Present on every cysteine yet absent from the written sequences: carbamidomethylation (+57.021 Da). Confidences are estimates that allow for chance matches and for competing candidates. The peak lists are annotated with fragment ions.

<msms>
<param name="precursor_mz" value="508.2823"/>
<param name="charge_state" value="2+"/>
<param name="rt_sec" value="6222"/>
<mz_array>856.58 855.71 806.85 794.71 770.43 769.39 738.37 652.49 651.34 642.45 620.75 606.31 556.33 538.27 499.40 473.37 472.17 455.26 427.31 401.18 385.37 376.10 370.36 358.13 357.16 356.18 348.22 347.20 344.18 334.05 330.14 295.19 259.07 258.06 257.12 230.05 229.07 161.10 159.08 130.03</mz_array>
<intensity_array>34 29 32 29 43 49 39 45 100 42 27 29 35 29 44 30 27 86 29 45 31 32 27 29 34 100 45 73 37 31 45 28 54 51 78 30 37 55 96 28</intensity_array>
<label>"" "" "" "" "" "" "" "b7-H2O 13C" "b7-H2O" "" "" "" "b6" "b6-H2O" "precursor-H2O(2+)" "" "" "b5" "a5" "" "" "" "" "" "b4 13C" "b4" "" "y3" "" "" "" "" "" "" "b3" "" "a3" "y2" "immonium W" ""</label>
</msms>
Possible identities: {"AGQVVTIWAA": "almost certain"}
Monoisotopic mass: 1014.5498 Da; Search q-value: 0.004; Protein's organism: Homo sapiens; Residues the ladder does not order: A1-Q3

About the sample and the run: Material from Homo sapiens was analysed. Sample conditions: strain: HEK293 Flp-In T-REx; material: centrosome-nucleus complexes; extract: streptavidin pull-down (BioID). Protein digestion was performed with trypsin. The fragmentation method was CID, and the measurements were made on Orbitrap Fusion. Fragment masses are of low resolution, good to about 0.5 m/z.